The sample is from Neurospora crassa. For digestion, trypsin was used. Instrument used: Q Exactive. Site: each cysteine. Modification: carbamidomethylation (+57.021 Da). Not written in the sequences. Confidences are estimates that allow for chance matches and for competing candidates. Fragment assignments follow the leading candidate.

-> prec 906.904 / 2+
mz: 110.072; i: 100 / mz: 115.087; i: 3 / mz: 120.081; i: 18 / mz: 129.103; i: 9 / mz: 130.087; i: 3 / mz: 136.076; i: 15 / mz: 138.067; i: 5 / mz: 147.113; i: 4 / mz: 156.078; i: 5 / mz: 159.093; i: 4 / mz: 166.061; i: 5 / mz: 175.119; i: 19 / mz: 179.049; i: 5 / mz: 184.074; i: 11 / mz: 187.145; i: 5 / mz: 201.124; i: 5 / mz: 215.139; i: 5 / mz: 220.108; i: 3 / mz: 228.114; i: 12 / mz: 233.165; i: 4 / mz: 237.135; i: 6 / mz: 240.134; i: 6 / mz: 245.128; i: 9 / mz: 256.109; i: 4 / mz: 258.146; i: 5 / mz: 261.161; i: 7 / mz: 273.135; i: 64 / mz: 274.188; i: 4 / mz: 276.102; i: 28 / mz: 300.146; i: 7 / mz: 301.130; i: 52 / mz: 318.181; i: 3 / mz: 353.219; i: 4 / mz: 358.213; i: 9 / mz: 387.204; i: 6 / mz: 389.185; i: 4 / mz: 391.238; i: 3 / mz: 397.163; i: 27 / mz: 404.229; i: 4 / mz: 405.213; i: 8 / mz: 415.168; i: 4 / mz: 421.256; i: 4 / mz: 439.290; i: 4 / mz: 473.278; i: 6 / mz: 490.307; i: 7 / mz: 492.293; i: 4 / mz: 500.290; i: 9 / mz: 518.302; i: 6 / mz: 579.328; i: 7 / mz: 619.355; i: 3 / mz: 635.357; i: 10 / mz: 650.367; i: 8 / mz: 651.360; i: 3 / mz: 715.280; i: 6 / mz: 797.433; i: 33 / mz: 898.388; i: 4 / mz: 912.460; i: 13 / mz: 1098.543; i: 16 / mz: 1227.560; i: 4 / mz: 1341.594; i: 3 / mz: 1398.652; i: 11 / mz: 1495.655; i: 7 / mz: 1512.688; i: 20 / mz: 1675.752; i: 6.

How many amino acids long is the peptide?
Length: 15 residues.

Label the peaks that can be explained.
y1 175.119; y2 274.188; y3 421.256; y4 492.293; y5 579.328; y6 650.367; y7 797.433; y8 912.460; y9 1098.543; y12 1398.652; y13 1512.688; y14 1675.752; b2 301.130; b6 715.280; y3-NH3 404.229; y13-NH3 1495.655; b3-H2O 397.163; a2 273.135; precursor-NH3++ 898.388; internal-AFV 318.181; internal-SAFV 405.213; imm(H) 110.072; imm(F) 120.081; imm(Y) 136.076; imm(W) 159.093

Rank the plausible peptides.
HYNGNEWDFASAFVR
Match confidence: confident, 99%

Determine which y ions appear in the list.
y1, y2, y3, y4, y5, y6, y7, y8, y9, y12, y13 and y14.

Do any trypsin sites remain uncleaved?
None.